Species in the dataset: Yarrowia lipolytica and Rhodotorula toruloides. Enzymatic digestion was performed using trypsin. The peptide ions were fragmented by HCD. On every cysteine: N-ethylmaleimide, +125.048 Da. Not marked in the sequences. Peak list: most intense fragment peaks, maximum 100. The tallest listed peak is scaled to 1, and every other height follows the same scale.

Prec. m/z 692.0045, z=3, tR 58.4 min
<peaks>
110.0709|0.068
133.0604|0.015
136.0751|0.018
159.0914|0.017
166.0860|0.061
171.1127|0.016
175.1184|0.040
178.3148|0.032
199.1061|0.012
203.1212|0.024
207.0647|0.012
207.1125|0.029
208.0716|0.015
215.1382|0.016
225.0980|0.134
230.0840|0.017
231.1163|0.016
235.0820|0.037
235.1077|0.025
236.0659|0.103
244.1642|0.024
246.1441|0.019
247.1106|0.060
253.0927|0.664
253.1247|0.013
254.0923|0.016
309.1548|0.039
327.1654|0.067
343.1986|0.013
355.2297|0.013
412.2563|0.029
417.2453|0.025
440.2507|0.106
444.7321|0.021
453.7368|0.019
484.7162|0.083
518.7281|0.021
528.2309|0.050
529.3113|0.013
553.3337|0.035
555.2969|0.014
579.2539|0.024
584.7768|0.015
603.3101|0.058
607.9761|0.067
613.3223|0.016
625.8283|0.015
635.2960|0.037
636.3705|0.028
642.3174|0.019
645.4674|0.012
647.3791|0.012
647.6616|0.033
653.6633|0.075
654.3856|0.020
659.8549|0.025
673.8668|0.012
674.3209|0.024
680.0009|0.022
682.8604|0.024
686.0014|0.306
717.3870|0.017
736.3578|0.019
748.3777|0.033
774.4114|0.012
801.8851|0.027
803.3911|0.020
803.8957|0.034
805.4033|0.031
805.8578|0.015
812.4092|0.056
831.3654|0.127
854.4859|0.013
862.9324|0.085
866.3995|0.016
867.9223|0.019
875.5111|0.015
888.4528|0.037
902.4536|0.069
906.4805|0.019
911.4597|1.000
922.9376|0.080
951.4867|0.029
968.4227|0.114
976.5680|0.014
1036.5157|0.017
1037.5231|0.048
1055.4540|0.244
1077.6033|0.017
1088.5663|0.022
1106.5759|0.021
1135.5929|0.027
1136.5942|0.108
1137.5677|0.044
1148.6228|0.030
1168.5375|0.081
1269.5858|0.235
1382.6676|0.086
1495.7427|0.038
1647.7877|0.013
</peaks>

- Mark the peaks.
  175.1184 -> y1 +R, 417.2453 -> y3 +LE, 603.3101 -> y5 +GE, 831.3654 -> y6 +C, 968.4227 -> y7 +H, 484.7162 -> y7++, 1055.4540 -> y8 +S, 528.2309 -> y8++, 1168.5375 -> y9 +I, 584.7768 -> y9++, 1269.5858 -> y10 +T, 635.2960 -> y10++, 1382.6676 -> y11 +I, 1495.7427 -> y12 +L, 748.3777 -> y12++, 812.4092 -> y13++ +Q, 862.9324 -> y14++ +T, 911.4597 -> y15++ +P, 607.9761 -> y15+++, 653.6633 -> y16+++ +H, 253.0927 -> b2 +DH, 579.2539 -> b5 +PTQ, 453.7368 -> b8++ +LIT, 1106.5759 -> b10 +IS, 736.3578 -> b12++ +HC, 803.8957 -> y13-NH3++, 902.4536 -> y15-H2O++, 235.0820 -> b2-H2O, 674.3209 -> b6-H2O, 888.4528 -> b8-H2O, 444.7321 -> b8-H2O++, 1088.5663 -> b10-H2O, 613.3223 -> b11-H2O++, 225.0980 -> a2, 686.0014 -> precursor-H2O+++, 171.1127 -> int. PT-CO, 199.1061 -> int. PT, 215.1382 -> int. IT, 309.1548 -> int. PTQ-H2O, 327.1654 -> int. PTQ, 343.1986 -> int. TQL, 440.2507 -> int. PTQL, 553.3337 -> int. PTQLI, 110.0709 -> imm H

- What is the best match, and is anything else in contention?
  DHPTQLITISHCGELER, 99%